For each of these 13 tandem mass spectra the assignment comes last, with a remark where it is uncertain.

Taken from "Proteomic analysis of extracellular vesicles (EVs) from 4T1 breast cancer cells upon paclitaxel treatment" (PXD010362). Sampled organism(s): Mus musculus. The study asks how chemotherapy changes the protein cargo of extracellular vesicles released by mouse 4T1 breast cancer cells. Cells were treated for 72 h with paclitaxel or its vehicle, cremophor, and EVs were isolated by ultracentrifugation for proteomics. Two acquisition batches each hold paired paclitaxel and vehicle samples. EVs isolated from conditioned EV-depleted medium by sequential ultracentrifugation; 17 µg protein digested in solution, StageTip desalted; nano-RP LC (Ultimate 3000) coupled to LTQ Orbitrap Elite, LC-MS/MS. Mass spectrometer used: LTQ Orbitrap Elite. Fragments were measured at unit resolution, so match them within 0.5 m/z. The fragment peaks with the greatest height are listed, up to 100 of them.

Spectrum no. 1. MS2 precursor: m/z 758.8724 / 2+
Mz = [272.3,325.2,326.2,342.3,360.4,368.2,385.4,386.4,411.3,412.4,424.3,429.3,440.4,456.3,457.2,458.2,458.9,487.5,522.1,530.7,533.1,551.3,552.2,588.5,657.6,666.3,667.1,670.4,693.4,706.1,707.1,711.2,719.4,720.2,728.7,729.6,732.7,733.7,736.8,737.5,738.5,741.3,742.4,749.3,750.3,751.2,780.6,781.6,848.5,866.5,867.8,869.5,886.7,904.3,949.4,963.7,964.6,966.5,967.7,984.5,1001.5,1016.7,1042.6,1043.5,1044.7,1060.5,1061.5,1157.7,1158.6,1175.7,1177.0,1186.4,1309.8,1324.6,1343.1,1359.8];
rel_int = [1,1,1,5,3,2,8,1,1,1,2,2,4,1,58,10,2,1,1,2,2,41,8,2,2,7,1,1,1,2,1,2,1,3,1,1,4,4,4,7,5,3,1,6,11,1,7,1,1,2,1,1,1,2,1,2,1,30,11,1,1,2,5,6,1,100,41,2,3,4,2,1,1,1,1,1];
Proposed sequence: not identified

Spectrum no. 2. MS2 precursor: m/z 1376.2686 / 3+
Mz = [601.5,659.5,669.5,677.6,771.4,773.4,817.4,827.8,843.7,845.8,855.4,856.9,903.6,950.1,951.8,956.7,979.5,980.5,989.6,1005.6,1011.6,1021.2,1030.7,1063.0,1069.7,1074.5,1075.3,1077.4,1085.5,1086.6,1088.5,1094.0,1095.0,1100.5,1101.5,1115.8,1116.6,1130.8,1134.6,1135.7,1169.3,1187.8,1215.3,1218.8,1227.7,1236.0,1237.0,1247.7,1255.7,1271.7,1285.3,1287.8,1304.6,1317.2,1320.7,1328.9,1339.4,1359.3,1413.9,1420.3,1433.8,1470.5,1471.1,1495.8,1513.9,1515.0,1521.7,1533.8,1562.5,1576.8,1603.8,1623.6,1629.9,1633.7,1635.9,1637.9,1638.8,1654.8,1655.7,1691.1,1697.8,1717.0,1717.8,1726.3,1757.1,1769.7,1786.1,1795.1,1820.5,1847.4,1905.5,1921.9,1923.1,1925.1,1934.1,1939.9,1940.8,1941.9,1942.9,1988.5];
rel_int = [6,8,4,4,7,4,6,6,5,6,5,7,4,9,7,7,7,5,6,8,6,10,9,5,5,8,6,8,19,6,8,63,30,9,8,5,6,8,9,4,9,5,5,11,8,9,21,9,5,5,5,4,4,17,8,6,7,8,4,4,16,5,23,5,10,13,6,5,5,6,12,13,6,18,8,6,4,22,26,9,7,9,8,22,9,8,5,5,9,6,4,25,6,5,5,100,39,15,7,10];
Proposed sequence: unidentified

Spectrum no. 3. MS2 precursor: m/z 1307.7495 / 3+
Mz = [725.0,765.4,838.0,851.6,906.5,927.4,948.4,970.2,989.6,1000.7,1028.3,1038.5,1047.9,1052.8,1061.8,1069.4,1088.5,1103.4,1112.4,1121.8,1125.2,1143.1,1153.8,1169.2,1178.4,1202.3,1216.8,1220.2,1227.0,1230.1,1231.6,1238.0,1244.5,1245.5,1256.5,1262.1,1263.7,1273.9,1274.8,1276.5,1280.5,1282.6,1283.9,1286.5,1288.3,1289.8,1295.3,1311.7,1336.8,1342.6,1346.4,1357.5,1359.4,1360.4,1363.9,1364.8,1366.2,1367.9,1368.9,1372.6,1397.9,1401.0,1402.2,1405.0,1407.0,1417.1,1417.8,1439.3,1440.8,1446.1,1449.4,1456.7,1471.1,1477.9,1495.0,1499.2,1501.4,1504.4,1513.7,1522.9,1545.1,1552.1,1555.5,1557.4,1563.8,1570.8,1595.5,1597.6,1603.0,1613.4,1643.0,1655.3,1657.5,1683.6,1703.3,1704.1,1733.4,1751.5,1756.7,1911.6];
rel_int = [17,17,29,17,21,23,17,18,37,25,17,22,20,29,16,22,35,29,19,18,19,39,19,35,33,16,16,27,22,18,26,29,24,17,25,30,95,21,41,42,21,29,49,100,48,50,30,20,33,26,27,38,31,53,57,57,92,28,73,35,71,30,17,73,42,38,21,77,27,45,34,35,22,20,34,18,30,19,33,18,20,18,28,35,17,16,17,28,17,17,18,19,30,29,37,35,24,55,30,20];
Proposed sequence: no confident match

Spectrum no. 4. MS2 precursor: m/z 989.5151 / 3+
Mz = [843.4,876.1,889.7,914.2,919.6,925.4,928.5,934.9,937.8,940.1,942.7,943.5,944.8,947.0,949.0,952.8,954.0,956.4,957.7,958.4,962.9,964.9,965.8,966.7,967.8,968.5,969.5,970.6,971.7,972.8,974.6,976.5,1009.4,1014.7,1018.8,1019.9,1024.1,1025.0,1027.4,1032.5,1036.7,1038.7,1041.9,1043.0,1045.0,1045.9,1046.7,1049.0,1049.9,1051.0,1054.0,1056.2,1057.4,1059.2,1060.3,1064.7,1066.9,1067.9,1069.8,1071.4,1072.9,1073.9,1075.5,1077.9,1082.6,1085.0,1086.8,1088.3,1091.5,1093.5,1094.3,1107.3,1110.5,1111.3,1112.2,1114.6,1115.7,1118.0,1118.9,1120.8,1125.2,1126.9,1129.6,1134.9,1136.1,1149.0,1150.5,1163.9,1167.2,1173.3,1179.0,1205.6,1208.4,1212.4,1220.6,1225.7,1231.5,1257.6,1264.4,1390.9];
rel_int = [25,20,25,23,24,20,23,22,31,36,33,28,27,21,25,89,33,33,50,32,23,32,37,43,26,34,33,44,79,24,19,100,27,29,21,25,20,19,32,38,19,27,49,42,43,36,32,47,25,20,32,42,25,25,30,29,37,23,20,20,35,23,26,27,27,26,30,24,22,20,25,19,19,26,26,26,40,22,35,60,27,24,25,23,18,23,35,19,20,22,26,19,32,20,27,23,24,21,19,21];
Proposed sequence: no peptide assigned

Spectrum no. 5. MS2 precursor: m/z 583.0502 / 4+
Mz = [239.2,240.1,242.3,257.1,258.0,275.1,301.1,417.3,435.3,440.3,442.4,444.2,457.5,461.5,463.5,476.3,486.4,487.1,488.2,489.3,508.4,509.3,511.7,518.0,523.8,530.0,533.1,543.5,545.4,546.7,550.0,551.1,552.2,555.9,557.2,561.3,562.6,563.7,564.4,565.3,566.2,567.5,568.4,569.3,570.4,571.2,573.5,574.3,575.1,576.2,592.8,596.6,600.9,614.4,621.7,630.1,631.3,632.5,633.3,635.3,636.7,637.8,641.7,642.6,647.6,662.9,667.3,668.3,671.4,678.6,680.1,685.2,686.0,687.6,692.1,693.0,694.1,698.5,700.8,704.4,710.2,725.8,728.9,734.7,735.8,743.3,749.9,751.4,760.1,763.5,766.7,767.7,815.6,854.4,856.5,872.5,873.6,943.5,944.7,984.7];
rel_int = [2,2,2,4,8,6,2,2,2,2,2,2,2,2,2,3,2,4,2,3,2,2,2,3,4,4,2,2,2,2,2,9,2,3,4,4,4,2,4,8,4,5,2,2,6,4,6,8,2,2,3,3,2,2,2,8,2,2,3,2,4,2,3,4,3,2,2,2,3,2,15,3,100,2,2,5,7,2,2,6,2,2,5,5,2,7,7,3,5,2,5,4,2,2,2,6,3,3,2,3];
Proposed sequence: unidentified

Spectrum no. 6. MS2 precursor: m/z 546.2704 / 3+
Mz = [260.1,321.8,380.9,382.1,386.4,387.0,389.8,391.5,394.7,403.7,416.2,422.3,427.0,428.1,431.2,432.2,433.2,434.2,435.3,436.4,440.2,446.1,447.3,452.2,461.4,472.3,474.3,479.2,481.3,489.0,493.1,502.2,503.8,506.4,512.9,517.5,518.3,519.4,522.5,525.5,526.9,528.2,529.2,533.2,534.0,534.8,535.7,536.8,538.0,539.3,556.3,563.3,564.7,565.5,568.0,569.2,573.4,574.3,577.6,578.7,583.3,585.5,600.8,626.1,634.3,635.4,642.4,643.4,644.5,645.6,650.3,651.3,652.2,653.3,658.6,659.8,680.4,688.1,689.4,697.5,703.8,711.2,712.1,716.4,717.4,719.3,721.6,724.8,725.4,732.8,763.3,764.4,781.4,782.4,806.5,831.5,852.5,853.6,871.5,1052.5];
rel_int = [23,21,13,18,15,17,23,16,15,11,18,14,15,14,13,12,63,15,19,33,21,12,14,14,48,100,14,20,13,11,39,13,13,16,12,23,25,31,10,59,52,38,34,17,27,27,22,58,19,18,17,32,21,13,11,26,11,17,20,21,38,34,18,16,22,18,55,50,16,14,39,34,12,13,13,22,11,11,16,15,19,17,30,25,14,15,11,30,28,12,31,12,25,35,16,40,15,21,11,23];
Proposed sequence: TSEKC[Carbamidomethyl]SLDMIPDLK
Confidence: 99%
Other contenders: nothing close
Annotation: y4+ = 472.3 | b9++ = 526.9 | b8++ = 461.4 | y7+ = 831.5 | b10++ = 583.3 | y5+ = 585.5 | y12++ = 724.8 | y6+ = 716.4 | b9+ = 1052.5 | y2+ = 260.1 | y7++ = 416.2 | b7+ = 806.5 | b12++ = 689.4 | y6+ isotope = 717.4 | b7++ = 403.7

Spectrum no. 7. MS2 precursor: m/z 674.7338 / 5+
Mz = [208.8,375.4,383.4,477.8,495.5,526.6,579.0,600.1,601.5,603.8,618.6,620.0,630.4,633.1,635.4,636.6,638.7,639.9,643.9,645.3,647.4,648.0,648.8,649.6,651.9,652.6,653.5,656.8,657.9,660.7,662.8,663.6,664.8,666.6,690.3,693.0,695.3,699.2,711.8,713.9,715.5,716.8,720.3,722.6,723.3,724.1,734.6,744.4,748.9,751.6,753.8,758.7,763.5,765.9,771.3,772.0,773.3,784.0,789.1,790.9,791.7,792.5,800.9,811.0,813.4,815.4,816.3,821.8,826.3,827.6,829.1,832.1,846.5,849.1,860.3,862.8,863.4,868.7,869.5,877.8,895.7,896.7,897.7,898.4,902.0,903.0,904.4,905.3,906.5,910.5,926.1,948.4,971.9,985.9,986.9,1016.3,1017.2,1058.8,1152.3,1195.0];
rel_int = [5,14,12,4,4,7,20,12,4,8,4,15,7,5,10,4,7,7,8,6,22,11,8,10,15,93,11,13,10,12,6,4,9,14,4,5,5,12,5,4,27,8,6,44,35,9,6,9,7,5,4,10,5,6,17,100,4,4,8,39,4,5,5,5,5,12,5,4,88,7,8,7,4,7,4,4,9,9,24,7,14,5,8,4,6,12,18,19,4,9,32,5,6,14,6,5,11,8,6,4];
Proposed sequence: unknown

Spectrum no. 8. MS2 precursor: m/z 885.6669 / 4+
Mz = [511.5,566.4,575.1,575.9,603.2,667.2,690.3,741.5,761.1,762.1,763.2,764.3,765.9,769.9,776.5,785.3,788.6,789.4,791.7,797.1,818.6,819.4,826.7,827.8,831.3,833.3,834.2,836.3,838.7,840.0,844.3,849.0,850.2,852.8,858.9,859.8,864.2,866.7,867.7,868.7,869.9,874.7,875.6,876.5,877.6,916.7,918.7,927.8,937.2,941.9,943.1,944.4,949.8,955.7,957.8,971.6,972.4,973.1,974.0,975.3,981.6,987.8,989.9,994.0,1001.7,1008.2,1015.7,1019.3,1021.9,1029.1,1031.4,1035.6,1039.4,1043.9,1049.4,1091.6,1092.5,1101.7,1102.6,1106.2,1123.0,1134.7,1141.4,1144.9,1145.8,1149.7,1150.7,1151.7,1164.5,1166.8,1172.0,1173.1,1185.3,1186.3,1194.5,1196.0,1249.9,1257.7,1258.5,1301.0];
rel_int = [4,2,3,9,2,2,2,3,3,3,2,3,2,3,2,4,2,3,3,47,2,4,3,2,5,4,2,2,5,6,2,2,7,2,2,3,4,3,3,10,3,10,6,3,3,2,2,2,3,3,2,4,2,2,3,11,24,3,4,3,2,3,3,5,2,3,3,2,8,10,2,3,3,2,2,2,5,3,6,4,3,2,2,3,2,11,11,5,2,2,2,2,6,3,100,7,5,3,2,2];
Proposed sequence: none found

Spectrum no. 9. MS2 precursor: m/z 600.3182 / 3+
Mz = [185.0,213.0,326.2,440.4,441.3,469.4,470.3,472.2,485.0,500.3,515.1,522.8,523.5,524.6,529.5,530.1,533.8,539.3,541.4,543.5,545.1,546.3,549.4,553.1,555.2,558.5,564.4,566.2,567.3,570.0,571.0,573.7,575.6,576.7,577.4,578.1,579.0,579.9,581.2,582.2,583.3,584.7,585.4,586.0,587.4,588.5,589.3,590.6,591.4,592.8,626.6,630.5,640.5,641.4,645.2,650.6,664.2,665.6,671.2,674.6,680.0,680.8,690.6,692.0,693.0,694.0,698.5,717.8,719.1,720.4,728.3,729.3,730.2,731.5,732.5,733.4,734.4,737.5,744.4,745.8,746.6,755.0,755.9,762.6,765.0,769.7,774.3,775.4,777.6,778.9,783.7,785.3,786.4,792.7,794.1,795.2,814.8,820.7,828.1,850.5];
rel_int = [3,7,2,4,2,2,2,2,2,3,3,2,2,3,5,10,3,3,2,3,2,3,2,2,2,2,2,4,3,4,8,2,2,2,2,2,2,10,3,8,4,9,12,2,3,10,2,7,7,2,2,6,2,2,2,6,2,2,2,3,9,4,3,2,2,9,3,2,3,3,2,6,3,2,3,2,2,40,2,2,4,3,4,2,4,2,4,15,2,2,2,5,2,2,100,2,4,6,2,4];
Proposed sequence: [Acetyl]-GLPSAVALAPQT[Phospho]VPVEK
Confidence: 85%
Other contenders: [Acetyl]-GLPS[Phospho]AVALAPQTVPVEK - 5%
Annotation, assuming the first: y15++ = 794.1 | b2+ = 213.0

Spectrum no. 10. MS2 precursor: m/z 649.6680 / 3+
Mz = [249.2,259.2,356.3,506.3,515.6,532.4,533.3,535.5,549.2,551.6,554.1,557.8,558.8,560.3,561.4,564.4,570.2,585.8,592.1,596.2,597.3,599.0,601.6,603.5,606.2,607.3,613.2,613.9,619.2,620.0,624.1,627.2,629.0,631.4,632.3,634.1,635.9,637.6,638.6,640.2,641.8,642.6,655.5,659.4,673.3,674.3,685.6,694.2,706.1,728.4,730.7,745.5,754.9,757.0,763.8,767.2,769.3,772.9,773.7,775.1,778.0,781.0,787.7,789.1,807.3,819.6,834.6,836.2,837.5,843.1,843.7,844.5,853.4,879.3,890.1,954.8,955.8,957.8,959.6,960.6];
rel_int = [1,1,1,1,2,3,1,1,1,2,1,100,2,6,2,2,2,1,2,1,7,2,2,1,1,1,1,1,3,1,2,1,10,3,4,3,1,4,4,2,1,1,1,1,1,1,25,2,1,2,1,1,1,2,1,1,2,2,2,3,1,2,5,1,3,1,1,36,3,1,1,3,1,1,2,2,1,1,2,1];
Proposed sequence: unknown

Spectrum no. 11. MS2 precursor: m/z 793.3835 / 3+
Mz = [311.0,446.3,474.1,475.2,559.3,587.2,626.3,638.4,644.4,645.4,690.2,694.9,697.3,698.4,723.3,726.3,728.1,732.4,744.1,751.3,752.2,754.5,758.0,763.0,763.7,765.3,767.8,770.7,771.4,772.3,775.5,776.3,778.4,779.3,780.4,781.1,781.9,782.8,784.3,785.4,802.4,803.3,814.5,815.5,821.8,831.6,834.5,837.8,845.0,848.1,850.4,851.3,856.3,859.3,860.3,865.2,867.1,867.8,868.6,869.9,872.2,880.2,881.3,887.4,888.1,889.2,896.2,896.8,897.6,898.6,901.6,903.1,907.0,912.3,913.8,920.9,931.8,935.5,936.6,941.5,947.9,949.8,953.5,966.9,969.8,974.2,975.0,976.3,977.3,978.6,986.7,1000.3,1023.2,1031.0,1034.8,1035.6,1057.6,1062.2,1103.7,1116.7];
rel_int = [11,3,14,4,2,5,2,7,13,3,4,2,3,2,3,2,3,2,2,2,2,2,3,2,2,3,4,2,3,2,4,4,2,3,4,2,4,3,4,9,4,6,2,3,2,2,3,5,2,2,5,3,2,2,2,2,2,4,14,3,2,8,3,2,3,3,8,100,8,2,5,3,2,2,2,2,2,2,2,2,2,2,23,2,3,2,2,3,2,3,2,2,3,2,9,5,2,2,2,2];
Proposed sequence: [Ammonia-loss]-QAQYLGMPINGPFKPDHYRY
Confidence: 99%
Other contenders: nothing close
Annotation: y15++ = 896.8 | y16++ = 953.5 | b4+ = 474.1 | b6+ = 644.4 | b3+ = 311.0 | y17++ = 1034.8 | y4+ = 638.4 | b5+ = 587.2 | y6+ = 850.4 | b7+ = 775.5 | b4+ isotope = 475.2 | y7+ = 978.6 | b6+ isotope = 645.4 | y6+ isotope = 851.3

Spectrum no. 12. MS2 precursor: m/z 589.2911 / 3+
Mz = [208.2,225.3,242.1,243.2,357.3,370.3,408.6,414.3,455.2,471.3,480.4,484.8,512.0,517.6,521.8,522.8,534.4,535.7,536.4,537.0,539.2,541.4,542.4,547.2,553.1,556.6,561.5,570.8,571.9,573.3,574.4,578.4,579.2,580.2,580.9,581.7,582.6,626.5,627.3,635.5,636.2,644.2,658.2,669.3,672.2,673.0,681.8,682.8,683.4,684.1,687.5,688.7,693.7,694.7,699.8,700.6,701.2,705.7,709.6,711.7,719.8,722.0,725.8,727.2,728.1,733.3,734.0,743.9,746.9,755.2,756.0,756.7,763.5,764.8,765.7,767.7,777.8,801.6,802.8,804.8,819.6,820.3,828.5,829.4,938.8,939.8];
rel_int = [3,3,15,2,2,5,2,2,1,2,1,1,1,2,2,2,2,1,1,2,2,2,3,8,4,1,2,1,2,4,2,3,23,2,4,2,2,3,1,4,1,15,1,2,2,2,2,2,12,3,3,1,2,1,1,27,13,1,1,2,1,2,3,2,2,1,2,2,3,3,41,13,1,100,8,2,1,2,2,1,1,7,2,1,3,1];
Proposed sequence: none found

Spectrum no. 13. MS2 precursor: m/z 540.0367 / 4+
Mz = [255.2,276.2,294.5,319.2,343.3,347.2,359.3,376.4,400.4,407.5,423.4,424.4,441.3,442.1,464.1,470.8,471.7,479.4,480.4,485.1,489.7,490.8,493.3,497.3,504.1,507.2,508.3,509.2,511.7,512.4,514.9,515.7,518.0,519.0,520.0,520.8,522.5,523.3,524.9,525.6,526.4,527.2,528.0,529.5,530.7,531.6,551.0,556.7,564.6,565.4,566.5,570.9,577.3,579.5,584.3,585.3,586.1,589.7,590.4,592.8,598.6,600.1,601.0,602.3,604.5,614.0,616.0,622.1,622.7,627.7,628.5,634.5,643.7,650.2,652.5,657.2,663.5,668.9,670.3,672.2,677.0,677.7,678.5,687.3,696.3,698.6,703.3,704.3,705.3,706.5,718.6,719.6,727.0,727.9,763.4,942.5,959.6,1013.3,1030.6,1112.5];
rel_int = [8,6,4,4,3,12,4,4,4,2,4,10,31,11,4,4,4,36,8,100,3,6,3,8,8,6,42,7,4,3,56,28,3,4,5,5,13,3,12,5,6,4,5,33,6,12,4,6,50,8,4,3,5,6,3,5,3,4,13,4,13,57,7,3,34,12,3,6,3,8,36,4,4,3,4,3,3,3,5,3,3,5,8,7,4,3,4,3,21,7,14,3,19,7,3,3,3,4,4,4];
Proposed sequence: no reliable match